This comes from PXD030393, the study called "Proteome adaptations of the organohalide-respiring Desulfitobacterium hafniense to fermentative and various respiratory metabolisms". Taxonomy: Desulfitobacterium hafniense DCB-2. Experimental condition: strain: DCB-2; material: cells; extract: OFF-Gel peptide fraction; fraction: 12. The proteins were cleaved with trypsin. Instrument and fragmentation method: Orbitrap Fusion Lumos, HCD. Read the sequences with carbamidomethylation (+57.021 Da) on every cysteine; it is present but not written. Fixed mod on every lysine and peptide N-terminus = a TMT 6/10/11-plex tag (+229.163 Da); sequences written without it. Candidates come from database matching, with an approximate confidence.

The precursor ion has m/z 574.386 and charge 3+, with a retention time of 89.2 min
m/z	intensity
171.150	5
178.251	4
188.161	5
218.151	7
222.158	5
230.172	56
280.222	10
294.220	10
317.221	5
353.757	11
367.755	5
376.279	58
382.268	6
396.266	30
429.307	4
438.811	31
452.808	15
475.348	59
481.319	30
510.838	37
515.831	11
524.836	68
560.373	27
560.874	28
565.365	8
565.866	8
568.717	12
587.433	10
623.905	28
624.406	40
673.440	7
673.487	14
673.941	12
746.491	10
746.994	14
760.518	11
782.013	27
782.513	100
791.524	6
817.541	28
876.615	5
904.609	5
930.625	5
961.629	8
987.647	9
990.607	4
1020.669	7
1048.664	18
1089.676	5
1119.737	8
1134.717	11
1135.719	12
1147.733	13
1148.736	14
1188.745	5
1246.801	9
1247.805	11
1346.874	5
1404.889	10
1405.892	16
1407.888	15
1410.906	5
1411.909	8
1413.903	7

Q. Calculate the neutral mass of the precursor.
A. Take the m/z, subtract 1.00728, multiply what remains by 3, and you get 1720.136 Da.

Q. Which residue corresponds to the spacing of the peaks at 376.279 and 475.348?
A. The spacing comes out at 99.069. That corresponds to valine (V), residue mass 99.068.

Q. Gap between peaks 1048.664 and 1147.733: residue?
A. Gap: 99.069 | Match: valine (V) | Residue mass: 99.068

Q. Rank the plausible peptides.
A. KFGLGSVVVK
Est. probability: 0.99
Also possible: -

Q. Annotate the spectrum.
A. y1 +K = 376.28 | y2 +V = 475.35 | y4 +VV = 673.49 | y5 +S = 760.52 | y6 +G = 817.54 | y7 +L = 930.63 | y8 +G = 987.65 | y9 +F = 1134.72 | b1 +K = 587.43 | b1++ = 294.22 | b2++ +F = 367.76 | b3 +G = 791.52 | b3++ = 396.27 | b4 +L = 904.61 | b4++ = 452.81 | b5 +G = 961.63 | b5++ = 481.32 | b6 +S = 1048.66 | b6++ = 524.84 | b7 +V = 1147.73 | b8 +V = 1246.80 | b8++ = 623.91 | b9++ +V = 673.44 | b6-H2O++ = 515.83 | b7-H2O++ = 565.37 | a4 = 876.62 | a6 = 1020.67 | a7 = 1119.74 | intact tag = 230.17 | b7-H2O++ iso1 = 565.87 | b8++ iso1 = 624.41 | b9++ iso1 = 673.94 | y9 iso1 = 1135.72 | b7 iso1 = 1148.74 | b8 iso1 = 1247.81

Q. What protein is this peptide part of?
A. GCN5-related N-acetyltransferase (Dhaf_3245, B8G1L1), residues 81 to 90.

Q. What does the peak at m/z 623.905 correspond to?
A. m/z 623.905 is due to b8++, that is, the first 8 residues (KFGLGSVV), charge 2+.